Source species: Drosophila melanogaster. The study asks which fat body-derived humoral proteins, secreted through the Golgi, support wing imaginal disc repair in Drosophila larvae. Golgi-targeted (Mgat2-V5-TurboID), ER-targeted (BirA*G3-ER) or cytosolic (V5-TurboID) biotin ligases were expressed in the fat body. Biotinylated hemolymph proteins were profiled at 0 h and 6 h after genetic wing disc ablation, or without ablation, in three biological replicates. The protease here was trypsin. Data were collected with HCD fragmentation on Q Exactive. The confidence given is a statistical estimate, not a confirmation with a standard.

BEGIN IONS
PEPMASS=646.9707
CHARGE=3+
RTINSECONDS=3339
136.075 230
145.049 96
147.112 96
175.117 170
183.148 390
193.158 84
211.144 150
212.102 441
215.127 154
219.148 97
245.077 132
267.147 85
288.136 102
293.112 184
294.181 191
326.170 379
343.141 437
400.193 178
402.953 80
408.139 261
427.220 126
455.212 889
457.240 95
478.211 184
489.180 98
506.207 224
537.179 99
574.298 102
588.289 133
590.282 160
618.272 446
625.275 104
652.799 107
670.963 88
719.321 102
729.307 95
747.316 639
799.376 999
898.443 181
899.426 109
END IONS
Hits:
#1 [+26.0157]-AIDEYEFFVPNMYFK | 90%
Matched intensity: 83%
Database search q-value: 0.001
From protein: Larval serum protein 1 beta chain (Lsp1beta, P11996)
Residues: 735-749
Stretches of unproven order: A1-I2, P10-N11
Explained peaks:
mz,ion
147.112,y1
294.181,y2
457.240,y3
588.289,y4
799.376,y6
400.193,y6(2+)
898.443,y7
211.144,b2
326.170,b3
455.212,b4
618.272,b5
747.316,b6
652.799,y10-NH3(2+)
729.307,b6-H2O
183.148,a2
427.220,a4
590.282,a5
719.321,a6
212.102,internal PN
245.077,internal DE
293.112,internal EY
343.141,internal PNM
408.139,internal DEY
506.207,internal PNMY
537.179,internal DEYE
136.075,Imm-Y